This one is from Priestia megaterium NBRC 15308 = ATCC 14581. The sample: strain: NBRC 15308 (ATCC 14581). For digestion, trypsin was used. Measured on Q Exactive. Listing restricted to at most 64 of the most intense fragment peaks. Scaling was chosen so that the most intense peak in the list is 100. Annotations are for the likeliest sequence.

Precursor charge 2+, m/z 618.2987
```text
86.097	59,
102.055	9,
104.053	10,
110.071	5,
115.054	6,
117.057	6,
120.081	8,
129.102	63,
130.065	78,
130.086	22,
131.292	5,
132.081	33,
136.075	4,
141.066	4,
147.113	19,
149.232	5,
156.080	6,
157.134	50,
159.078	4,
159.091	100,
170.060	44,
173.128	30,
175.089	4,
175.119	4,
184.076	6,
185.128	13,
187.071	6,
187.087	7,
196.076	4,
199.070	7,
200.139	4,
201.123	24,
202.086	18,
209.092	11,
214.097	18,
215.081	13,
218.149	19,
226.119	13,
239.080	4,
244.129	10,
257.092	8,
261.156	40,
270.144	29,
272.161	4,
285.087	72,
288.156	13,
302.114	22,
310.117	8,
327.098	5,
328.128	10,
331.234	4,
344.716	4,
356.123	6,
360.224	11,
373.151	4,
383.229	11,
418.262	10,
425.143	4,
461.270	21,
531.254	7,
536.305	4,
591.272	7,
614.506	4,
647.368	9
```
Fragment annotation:
m/z 102.055: imm. E
m/z 129.102: y1-H2O
m/z 130.086: y1-NH3
m/z 147.113: y1
m/z 159.091: imm. W
m/z 244.129: y2-NH3
m/z 261.156: y2
m/z 270.144: internal SVT-H2O
m/z 272.161: y5-NH3^2
m/z 288.156: internal SVT
m/z 302.114: b2
m/z 360.224: y3
m/z 373.151: b3
m/z 461.270: y4
m/z 647.368: y6
Call: WDASESVTVNK (high, 99%)
Mass error: -0.1 ppm; Share of listed intensity explained: 35%; Cleavages seen: 7 of 10; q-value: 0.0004; Residues whose order the peaks leave open: W1-D2, S4-E5, S6-V7